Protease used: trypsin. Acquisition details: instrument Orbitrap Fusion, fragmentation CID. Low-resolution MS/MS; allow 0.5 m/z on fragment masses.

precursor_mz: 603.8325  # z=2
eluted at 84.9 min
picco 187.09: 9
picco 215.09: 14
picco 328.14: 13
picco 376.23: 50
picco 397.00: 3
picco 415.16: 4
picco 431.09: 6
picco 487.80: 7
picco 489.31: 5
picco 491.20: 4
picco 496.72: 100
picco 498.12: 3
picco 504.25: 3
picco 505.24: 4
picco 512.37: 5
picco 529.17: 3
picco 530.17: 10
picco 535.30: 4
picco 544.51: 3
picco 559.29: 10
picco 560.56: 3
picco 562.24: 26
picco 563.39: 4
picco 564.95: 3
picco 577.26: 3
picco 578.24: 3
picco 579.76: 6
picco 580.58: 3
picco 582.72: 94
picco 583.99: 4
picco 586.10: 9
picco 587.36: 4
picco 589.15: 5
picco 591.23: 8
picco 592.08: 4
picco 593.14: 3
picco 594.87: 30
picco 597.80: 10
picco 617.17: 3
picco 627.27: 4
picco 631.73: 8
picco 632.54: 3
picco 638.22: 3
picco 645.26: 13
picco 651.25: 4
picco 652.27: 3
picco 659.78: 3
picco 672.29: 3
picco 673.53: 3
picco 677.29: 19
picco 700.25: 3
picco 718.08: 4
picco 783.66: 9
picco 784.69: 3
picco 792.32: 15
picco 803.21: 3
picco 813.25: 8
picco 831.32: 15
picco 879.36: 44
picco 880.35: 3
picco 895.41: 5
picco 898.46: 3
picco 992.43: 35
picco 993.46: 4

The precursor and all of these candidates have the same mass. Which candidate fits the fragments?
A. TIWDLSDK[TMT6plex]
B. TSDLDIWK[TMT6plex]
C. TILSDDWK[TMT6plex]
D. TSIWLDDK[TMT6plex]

Option C. The number of matched b and y ions is 7 for A, 4 for B, 14 for C and 4 for D.

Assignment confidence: firm
Ions assigned: y1 376.23, y2 562.24, y3 677.29, y4 792.32, y5 879.36, y6 992.43, y6^2 496.72, b2 215.09, b3 328.14, b4 415.16, b5 530.17, b6 645.26, b7 831.32, b6-H2O 627.27, b7-H2O 813.25, a2 187.09, p-H2O^2 594.87, y2 isotope 563.39, y5 isotope 880.35, y6 isotope 993.46